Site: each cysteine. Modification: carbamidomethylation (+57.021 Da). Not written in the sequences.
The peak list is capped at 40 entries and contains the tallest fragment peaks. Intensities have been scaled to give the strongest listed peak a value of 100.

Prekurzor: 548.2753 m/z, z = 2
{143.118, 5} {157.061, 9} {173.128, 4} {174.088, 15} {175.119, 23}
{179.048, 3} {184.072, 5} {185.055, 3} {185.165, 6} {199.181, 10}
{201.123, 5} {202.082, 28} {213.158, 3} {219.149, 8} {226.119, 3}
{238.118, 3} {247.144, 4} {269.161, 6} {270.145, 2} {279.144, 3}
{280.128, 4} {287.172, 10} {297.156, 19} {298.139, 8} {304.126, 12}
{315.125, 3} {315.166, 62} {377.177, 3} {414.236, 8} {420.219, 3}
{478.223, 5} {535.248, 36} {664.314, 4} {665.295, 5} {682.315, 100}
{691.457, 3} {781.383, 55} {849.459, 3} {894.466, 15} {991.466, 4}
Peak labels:
ion	m/z
internal SL-CO	173.128
a2	174.088
y1	175.119
b2-H2O	184.072
b2-NH3	185.055
internal LV-CO	185.165
internal SL	201.123
b2	202.082
internal LV	213.158
internal VF-CO	219.149
internal VF	247.144
a3	287.172
b3-H2O	297.156
b3-NH3	298.139
b3	315.166
y3	377.177
b4	414.236
y4	478.223
y5	535.248
y6-NH3	665.295
y6	682.315
y7	781.383
y8	894.466
Top candidate: NSLVFGTSDR (firm, 99%)
PTMs: none; Formula: C46H74N14O17; Explained intensity: 84%; Cleavages seen: 7 of 9; Cleavage: one end was not made by the enzyme; Order taken from the database: N1-S2, S8-D9

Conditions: Derived from Bos taurus. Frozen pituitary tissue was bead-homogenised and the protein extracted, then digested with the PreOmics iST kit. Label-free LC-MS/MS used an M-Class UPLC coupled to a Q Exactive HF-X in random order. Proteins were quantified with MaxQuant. Recorded for this sample: material: anterior pituitary; treatment: high plane of nutrition; time: 21 weeks of age. The peptides result from digestion with trypsin. Fragmentation was carried out by HCD.